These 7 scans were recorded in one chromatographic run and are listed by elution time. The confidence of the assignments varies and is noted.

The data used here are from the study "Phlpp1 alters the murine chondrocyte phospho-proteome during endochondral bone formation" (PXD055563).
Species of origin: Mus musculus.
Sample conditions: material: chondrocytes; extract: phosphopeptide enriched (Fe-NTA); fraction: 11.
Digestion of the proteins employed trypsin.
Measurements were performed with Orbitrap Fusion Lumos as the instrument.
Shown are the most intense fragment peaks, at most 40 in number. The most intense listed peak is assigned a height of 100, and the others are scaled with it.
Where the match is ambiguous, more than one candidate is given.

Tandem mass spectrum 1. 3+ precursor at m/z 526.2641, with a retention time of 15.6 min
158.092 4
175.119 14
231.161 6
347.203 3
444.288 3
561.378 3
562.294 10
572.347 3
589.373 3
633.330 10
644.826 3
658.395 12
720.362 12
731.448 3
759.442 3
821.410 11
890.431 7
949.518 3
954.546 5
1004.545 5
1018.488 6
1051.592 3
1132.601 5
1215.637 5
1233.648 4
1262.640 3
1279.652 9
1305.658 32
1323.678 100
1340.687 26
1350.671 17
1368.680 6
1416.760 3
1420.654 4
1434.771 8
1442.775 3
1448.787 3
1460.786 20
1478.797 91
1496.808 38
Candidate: (+304.21)-RQS(+79.97)TSASQTAR
P(correct): 95%
Lower-ranked matches: none
PTMs: a TMTpro tag on the N-terminus and phosphorylation on S3
Matched intensity: 23%
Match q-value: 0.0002
Fragment matches: 158.092 = y1-NH3 | 175.119 = y1 | 231.161 = b1^2 | 347.203 = y3 | 561.378 = a2 | 562.294 = y5 | 572.347 = b2-NH3 | 589.373 = b2 | 633.330 = y6 | 658.395 = b3-H3PO4 | 720.362 = y7 | 759.442 = b4-H3PO4 | 821.410 = y8 | 890.431 = y9-H3PO4 | 1004.545 = b7-H3PO4 | 1018.488 = y10-H3PO4 | 1132.601 = b8-H3PO4 | 1233.648 = b9-H3PO4

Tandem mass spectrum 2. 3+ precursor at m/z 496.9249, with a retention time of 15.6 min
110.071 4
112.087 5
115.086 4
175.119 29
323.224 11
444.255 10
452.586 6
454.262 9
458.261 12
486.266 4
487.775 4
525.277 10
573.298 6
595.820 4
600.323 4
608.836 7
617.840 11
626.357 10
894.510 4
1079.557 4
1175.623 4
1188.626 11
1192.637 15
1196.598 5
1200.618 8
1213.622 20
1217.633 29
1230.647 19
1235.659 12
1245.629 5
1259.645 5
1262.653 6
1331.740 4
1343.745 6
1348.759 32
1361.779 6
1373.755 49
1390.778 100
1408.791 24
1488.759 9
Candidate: (+304.21)-RSNRS(+79.97)SIER
P(correct): 40%
Lower-ranked matches: (+304.21)-RSNRSS(+79.97)IER (confidence 40%); (+304.21)-RS(+79.97)NRSSIER (confidence 5%)
The site of the modification is ambiguous.
Fragment matches, assuming the first: 112.087 = R-NH3 immonium | 175.119 = y1 | 444.255 = b5-H3PO4^2 | 486.266 = y4-H2O | 487.775 = b6-H3PO4^2 | 573.298 = y5-H3PO4 | 608.836 = b8-H3PO4^2 | 1488.759 = parent

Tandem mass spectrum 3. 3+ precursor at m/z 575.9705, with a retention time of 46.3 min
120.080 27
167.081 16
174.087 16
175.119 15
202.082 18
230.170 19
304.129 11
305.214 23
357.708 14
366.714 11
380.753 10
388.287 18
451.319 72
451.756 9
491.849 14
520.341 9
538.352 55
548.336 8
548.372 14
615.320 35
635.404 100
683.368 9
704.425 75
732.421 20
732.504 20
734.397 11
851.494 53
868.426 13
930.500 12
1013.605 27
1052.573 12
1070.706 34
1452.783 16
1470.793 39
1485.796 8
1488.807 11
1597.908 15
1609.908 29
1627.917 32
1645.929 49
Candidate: (+304.21)-RSIVPSS(+79.97)PQSQR
P(correct): 75%
Lower-ranked matches: (+304.21)-RSIVPS(+79.97)SPQSQR (confidence 15%)
The site of the modification is ambiguous.
Fragment matches, assuming the first: 175.119 = y1 | 305.214 = cleaved tag | 380.753 = b4^2 | 615.320 = y5 | 868.426 = y8-H3PO4 | 1013.605 = b7-H3PO4

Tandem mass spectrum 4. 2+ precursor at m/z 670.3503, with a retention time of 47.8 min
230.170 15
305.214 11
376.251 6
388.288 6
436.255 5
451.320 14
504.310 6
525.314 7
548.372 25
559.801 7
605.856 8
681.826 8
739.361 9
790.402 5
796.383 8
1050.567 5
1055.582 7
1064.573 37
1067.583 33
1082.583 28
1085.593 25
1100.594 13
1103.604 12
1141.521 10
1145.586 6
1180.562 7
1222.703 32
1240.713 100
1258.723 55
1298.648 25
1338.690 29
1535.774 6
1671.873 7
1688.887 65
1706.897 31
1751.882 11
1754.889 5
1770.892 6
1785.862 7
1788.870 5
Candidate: (+304.21)-AGAS(+79.97)SMK(+304.21)
P(correct): 50%
Lower-ranked matches: (+304.21)-AGASS(+79.97)MK(+304.21) (confidence 35%)
The site of the modification is ambiguous.
Fragment matches, assuming the first: 305.214 = cleaved tag | 376.251 = b1 | 451.320 = y1 | 504.310 = b3

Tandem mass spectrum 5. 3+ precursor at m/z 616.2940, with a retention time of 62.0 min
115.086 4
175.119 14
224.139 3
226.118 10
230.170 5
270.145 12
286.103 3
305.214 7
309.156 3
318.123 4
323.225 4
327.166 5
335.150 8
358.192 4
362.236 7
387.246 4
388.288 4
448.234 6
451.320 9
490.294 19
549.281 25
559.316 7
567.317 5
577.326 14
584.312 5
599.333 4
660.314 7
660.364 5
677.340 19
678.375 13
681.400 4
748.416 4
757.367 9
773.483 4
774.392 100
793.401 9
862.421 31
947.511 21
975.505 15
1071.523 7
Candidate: (+304.21)-GQSTDS(+79.97)LPQTIC(+57.02)R
P(correct): 99%
Lower-ranked matches: none
PTMs: a TMTpro tag on the N-terminus, phosphorylation on S6 and carbamidomethylation on C12
Matched intensity: 78%
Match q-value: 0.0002
Fragment matches: 175.119 = y1 | 226.118 = int(PQ) | 305.214 = cleaved tag | 309.156 = int(PQT-H2O) | 318.123 = y2-NH3 | 327.166 = int(PQT) | 335.150 = y2 | 362.236 = b1 | 448.234 = y3 | 490.294 = b2 | 549.281 = y4 | 559.316 = b3-H2O | 577.326 = b3 | 660.314 = y5-NH3 | 660.364 = b4-H2O | 677.340 = y5 | 678.375 = b4 | 757.367 = y6-NH3 | 774.392 = y6 | 793.401 = b5 | 862.421 = b6-H3PO4 | 975.505 = b7-H3PO4 | 1071.523 = y9-H3PO4

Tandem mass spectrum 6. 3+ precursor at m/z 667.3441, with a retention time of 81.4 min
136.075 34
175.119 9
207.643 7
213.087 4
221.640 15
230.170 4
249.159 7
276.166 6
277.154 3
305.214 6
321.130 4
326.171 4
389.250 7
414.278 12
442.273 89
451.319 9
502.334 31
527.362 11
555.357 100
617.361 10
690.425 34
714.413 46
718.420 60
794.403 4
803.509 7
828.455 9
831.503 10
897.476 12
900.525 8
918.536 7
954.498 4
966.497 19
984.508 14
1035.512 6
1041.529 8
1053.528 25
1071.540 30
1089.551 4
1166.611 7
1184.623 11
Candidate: (+304.21)-HLYISSS(+79.97)NPDLITR
P(correct): 90%
Lower-ranked matches: (+304.21)-HLYISS(+79.97)SNPDLITR (confidence 10%)
The site of the modification is ambiguous.
PTMs: a TMTpro tag on the N-terminus and phosphorylation on S7
Matched intensity: 85%
Fragment matches, assuming the first: 136.075 = Y immonium | 175.119 = y1 | 213.087 = int(PD) | 221.640 = b1^2 | 249.159 = int(LY-CO) | 276.166 = y2 | 277.154 = int(LY) | 305.214 = cleaved tag | 326.171 = int(PDL) | 389.250 = y3 | 414.278 = a1 | 442.273 = b1 | 502.334 = y4 | 527.362 = a2 | 555.357 = b2 | 617.361 = y5 | 690.425 = a3 | 714.413 = y6 | 718.420 = b3 | 803.509 = a4 | 828.455 = y7 | 831.503 = b4 | 897.476 = y8-H3PO4 | 900.525 = b5-H2O | 918.536 = b5 | 984.508 = y9-H3PO4 | 1071.540 = y10-H3PO4 | 1184.623 = y11-H3PO4

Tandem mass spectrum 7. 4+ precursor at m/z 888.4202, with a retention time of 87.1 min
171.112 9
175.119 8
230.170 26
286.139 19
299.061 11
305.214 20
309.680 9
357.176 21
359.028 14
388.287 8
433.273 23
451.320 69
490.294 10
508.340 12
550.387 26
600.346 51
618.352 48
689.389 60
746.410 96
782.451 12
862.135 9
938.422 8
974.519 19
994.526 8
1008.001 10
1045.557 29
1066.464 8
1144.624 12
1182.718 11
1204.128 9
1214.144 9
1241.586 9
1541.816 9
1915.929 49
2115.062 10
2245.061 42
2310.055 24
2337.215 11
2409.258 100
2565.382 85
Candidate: (+304.21)-QGQAGLDAVPTQAATHDNEWEM(+15.99)LS(+79.97)PQLSR
P(correct): 90%
Lower-ranked matches: none
PTMs: a TMTpro tag on the N-terminus, oxidation on M22 and phosphorylation on S24
Matched intensity: 43%
Fragment matches: 175.119 = y1 | 286.139 = int(GLD) | 305.214 = cleaved tag | 357.176 = int(AGLD) | 433.273 = b1 | 490.294 = b2 | 600.346 = y5 | 618.352 = b3 | 689.389 = b4 | 746.410 = b5 | 782.451 = y7-H3PO4 | 974.519 = b7 | 1045.557 = b8 | 1144.624 = b9 | 1541.816 = b13